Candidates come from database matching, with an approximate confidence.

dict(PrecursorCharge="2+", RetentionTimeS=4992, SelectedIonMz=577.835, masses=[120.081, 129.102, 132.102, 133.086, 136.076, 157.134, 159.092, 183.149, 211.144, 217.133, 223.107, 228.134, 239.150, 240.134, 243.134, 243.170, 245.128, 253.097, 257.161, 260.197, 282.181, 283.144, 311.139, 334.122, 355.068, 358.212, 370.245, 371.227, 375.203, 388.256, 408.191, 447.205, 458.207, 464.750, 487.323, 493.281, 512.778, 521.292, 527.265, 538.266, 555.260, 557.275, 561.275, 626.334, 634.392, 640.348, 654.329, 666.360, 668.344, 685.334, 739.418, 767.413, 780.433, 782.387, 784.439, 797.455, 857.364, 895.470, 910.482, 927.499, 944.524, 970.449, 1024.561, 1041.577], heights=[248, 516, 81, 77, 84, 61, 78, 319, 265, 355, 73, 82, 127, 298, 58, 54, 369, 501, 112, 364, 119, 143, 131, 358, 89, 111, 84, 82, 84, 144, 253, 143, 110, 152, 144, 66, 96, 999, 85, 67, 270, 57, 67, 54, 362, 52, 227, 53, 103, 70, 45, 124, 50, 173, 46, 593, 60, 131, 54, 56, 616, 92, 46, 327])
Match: LPFYFVQKI (0.99)
Modified residues: none
Molecular formula: C60H87N11O12
Theoretical neutral mass: 1153.6536 Da
Matched intensity: 70%
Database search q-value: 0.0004
Protein match: Protein mono-ADP-ribosyltransferase PARP12 (PARP12, Q9H0J9)
Position in protein: 521-529
Stretches of unproven order: none
Fragment ions:
* 120.081 = F immonium
* 132.102 = y1
* 136.076 = Y immonium
* 183.149 = a2
* 211.144 = b2
* 217.133 = int. PF-CO
* 228.134 = int. VQ
* 243.170 = y2-NH3
* 245.128 = int. PF
* 257.161 = int. QK
* 260.197 = y2
* 283.144 = int. FY-CO
* 311.139 = int. FY
* 358.212 = b3
* 370.245 = y3-H2O
* 371.227 = y3-NH3
* 375.203 = int. FVQ
* 388.256 = y3
* 408.191 = int. PFY
* 458.207 = int. FYF
* 487.323 = y4
* 512.778 = y8-NH3++
* 521.292 = y8++
* 538.266 = int. YFVQ
* 555.260 = int. PFYF
* 557.275 = int. FYFV
* 634.392 = y5
* 640.348 = a5
* 654.329 = int. PFYFV
* 668.344 = b5
* 739.418 = a6
* 767.413 = b6
* 780.433 = y6-NH3
* 782.387 = int. PFYFVQ
* 797.455 = y6
* 895.470 = b7
* 927.499 = y7-NH3
* 944.524 = y7
* 1041.577 = y8

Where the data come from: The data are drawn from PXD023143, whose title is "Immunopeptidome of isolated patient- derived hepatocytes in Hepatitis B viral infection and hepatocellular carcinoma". Sample organism: Homo sapiens. Experimental condition: extract: HLA-I bound peptides (immunoprecipitation). Protease digestion: not performed. Instrument: Orbitrap Fusion Lumos, HCD.